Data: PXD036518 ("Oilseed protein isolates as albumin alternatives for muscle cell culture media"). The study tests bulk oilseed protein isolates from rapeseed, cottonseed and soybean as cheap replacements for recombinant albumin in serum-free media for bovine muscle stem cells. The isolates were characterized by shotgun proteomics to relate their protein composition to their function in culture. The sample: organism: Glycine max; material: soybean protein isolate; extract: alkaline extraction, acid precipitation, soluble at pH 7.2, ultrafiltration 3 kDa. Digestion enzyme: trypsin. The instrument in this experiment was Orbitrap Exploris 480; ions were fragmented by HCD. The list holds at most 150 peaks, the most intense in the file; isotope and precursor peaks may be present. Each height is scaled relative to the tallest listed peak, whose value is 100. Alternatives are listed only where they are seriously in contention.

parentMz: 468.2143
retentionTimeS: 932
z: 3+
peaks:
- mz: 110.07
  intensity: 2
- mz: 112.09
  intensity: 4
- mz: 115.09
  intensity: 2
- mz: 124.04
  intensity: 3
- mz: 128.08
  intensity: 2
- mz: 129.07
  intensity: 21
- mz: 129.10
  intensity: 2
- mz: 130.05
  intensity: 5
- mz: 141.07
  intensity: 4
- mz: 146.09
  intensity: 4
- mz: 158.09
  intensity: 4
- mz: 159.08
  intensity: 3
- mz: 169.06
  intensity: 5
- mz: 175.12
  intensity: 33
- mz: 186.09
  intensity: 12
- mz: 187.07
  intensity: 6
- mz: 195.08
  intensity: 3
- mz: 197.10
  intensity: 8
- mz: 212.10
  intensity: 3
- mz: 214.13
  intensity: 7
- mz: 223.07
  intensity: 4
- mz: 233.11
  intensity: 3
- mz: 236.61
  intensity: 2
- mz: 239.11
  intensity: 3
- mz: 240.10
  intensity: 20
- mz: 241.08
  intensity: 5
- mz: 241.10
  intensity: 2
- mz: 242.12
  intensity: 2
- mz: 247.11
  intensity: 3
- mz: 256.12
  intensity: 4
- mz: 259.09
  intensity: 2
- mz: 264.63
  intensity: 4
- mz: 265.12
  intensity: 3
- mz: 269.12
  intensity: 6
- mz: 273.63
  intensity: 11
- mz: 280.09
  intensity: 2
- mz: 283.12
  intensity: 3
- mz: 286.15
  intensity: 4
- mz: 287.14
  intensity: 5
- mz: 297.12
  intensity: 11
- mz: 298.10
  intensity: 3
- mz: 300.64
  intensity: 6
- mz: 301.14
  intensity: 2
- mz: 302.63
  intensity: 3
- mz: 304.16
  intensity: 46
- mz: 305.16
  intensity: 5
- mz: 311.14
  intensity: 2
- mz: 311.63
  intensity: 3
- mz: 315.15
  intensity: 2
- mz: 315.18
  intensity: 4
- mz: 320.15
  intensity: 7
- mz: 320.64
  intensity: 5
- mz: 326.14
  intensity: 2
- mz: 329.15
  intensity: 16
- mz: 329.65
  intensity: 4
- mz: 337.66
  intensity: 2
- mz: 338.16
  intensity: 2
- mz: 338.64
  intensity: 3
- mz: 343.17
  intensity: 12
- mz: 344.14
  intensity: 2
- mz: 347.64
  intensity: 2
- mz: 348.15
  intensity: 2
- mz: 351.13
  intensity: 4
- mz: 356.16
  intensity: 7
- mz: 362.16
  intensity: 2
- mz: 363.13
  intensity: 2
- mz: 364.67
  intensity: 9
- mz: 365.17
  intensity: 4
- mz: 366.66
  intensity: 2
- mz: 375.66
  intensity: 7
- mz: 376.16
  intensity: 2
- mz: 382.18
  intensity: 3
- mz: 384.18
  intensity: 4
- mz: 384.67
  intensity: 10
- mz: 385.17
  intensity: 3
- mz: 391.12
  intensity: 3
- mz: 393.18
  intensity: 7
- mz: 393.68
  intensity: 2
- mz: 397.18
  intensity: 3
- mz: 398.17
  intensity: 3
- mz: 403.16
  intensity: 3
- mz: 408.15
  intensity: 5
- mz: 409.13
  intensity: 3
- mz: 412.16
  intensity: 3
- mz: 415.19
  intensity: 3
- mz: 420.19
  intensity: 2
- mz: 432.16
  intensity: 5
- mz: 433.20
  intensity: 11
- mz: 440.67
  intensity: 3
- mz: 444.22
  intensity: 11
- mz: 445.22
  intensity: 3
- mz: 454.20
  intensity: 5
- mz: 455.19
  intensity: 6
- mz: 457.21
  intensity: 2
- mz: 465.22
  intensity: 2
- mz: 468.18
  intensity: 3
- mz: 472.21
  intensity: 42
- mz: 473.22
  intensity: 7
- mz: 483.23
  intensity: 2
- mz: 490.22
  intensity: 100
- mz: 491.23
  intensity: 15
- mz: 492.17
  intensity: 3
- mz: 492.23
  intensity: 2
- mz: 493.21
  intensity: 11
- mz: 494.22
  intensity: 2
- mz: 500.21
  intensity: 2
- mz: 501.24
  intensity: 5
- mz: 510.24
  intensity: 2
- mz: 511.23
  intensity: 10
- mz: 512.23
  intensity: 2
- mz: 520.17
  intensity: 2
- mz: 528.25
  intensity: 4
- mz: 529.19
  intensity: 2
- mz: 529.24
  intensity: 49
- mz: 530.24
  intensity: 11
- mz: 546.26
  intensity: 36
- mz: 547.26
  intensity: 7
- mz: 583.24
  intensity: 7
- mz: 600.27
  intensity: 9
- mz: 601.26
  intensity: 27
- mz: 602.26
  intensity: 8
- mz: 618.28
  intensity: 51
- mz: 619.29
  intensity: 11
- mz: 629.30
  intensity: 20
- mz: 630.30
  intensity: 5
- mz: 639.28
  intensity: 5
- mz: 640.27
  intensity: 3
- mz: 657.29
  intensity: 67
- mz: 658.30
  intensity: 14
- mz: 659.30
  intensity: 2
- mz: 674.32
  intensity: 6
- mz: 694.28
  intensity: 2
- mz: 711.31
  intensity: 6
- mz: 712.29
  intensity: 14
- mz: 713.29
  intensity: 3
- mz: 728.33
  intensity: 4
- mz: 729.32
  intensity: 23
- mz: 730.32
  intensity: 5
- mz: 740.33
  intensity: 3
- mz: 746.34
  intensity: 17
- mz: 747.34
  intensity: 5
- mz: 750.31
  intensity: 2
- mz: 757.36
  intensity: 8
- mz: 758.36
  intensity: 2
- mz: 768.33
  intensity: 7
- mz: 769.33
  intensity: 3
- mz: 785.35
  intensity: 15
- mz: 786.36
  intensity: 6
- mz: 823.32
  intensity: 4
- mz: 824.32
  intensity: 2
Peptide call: GREEGQQQGEER
Match confidence: 99%
PTMs: none | Elemental formula: C53H87N21O24 | Theoretical neutral mass: 1401.6233 Da | Precursor error: -1.6 ppm | Bond coverage: 10 of 11 | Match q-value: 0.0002 | Specificity: one end was not made by the enzyme
Peak assignments:
y4: 490.22
b6: 657.29
y5: 618.28
b5: 529.24
y2: 304.16
b4: 472.21
y1: 175.12
y5-NH3: 601.26
y6-NH3: 729.32
a6: 629.30
y6: 746.34
b6++: 329.15
y4 isotope: 491.23
b7: 785.35
b6 isotope: 658.30
b3: 343.17
GQ internal: 186.09
b5 isotope: 530.24
y5 isotope: 619.29
y3: 433.20
a4: 444.22
b7-NH3++: 384.67
b5-H2O: 511.23
y5-H2O: 600.27
y6-H2O++: 364.67
b2-NH3: 197.10
y5-NH3 isotope: 602.26
a7: 757.36
b2: 214.13
b7-NH3: 768.33
b7++: 393.18
b6-H2O++: 320.15
y5-H2O++: 300.64
EG internal: 187.07
b4-NH3: 455.19
b7 isotope: 786.36
EE-H2O internal: 241.08
y6-NH3 isotope: 730.32
a5: 501.24
y2-NH3: 287.14
y2 isotope: 305.16
y6 isotope: 747.34
b6-NH3++: 320.64
EG-H2O internal: 169.06
b4-H2O: 454.20
b6-H2O: 639.28
a6 isotope: 630.30
b6++ isotope: 329.65
y6-H2O: 728.33
y1-NH3: 158.09
a3: 315.18
b7-H2O++: 384.18
b5-H2O++: 256.12
R-NH3 immonium: 112.09
y2-H2O: 286.15
y6-H2O++ isotope: 365.17
b6-NH3: 640.27
y3-H2O: 415.19
b5++: 265.12
EG-CO internal: 159.08
b7-NH3++ isotope: 385.17
b7-NH3 isotope: 769.33
a4 isotope: 445.22
b6 2nd isotope: 659.30
b4++: 236.61
EE internal: 259.09
b5-H2O isotope: 512.23
b7++ isotope: 393.68
b8++: 457.21
y5-NH3++: 301.14
a7 isotope: 758.36
b3-NH3: 326.14
y4 2nd isotope: 492.23